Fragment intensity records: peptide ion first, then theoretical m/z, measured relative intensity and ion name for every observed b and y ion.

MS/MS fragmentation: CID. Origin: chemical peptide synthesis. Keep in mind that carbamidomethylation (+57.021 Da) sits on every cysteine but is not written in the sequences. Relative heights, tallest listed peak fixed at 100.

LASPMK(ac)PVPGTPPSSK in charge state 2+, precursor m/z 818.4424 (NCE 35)
418.230	1	y4
500.254	2	b5
515.282	31	y5
568.819	6	y11^2+
616.330	1	y6
634.339	1	y12^2+
670.359	28	b6
673.352	3	y7
682.866	100	y13^2+
726.382	39	y14^2+
767.412	1	b7
770.404	50	y8
866.480	28	b8
869.473	1	y9
966.525	71	y10
1020.555	1	b10
1121.602	29	b11
1136.631	8	y11
1267.672	1	y12
1364.724	2	y13
1489.772	2	b15

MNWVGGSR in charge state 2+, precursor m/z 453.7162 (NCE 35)
175.119	2	y1
246.091	33	b2
262.151	1	y2
319.172	9	y3
331.174	7	y6^2+
376.194	100	y4
388.196	6	y7^2+
432.170	44	b3
475.262	53	y5
531.238	30	b4
588.260	3	b5
661.342	80	y6
775.385	18	y7

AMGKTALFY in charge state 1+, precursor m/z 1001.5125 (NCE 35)
388.201	3	b4
489.249	7	b5
560.286	12	b6
673.370	55	b7
742.413	2	y6
799.435	9	y7
820.439	100	b8

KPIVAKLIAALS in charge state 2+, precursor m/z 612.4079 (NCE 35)
219.134	3	y2
226.155	3	b2
339.239	3	b3
358.239	1	y7^2+
361.208	3	y4
375.765	14	b7^2+
393.758	1	y8^2+
432.307	4	b8^2+
438.307	11	b4
467.826	8	b9^2+
474.292	3	y5
499.834	1	y10^2+
503.345	40	b10^2+
509.345	15	b5
548.360	16	y11^2+
559.887	100	b11^2+
587.376	4	y6
637.440	3	b6
715.471	3	y7
750.524	9	b7
786.508	7	y8
863.608	15	b8
885.577	7	y9
934.645	9	b9
998.661	6	y10
1005.682	11	b10
1095.714	8	y11

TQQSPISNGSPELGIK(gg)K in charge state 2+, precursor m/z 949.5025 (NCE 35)
358.172	5	b3
389.251	23	y2
445.204	14	b4
502.335	6	y3
542.257	3	b5
559.356	40	y4
622.336	3	y11^2+
655.341	15	b6
672.440	30	y5
727.404	31	y13^2+
742.373	8	b7
770.920	28	y14^2+
801.483	4	y6
834.949	18	y15^2+
856.416	9	b8
876.450	8	b16^2+
898.536	100	y7
913.437	10	b9
985.568	16	y8
1000.469	17	b10
1042.589	49	y9
1097.522	3	b11
1156.632	29	y10
1226.565	19	b12
1243.664	63	y11
1339.649	12	b13
1356.748	4	y12
1396.670	2	b14
1453.801	79	y13
1509.754	11	b15
1540.833	28	y14
1668.891	3	y15
1751.892	4	b16

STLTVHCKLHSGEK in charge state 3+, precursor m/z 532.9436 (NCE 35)
189.087	7	b2
279.138	1	y5^2+
335.680	2	y6^2+
399.727	1	y7^2+
403.219	3	b4
420.209	5	y4
464.239	5	b8^2+
479.742	9	y8^2+
502.287	2	b5
520.781	34	b9^2+
548.272	21	y9^2+
557.268	5	y5
589.311	4	b10^2+
597.806	23	y10^2+
632.827	1	b11^2+
639.346	9	b6
648.330	54	y11^2+
670.352	4	y6
704.872	100	y12^2+
725.859	20	b13^2+
755.396	5	y13^2+
798.447	1	y7
927.472	1	b8
958.477	1	y8

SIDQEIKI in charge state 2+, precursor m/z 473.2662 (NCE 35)
201.123	33	b2
260.197	42	y2
316.150	6	b3
373.281	14	y3
407.719	25	b7^2+
429.750	4	y7^2+
444.209	4	b4
502.324	5	y4
573.251	9	b5
630.382	7	y5
686.336	53	b6
745.409	100	y6
814.430	43	b7

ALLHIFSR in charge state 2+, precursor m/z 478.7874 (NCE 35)
175.119	2	y1
185.128	13	b2
262.151	6	y2
298.213	4	b3
330.185	85	y5^2+
386.727	100	y6^2+
391.732	1	b7^2+
409.219	44	y3
435.271	27	b4
443.269	14	y7^2+
522.303	66	y4
548.355	21	b5
659.362	65	y5
695.424	5	b6
772.446	30	y6
782.456	3	b7

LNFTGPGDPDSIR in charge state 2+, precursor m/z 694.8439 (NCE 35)
228.134	9	b2
288.203	2	y2
375.203	21	b3
428.712	4	y8^2+
457.222	8	y9^2+
476.250	15	b4
490.262	2	y4
507.746	4	y10^2+
533.272	17	b5
581.280	36	y11^2+
587.315	86	y5
638.302	7	y12^2+
702.342	5	y6
759.363	4	y7
802.373	35	b8
856.416	94	y8
913.437	100	y9
1014.453	58	b10
1161.553	17	y11
1214.569	3	b12